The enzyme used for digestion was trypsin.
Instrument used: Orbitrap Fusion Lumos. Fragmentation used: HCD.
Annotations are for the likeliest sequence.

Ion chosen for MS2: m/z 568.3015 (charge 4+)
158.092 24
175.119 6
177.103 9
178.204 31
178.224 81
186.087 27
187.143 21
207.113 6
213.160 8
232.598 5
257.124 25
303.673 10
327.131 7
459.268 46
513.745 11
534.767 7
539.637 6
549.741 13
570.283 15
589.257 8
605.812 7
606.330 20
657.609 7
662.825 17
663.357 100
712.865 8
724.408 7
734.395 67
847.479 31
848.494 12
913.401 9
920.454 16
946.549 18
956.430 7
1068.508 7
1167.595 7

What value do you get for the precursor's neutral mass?
2269.177 Da; that is (m/z − 1.00728) times 4.

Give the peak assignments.
y1 (175.119), y4 (459.268), y5 (606.330), y5^2 (303.673), y6 (663.357), y7 (734.395), y8 (847.479), y9 (946.549), b2 (186.087), b3 (257.124), b10^2 (549.741), b12^2 (662.825), a2 (158.092), LV internal (213.160), YY internal (327.131)

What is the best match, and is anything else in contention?
NAAYYSPHGHILVLAGFGNLR
Assignment confidence: 0.99

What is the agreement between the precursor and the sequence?
Theoretical m/z 568.3012; mass error +0.6 ppm.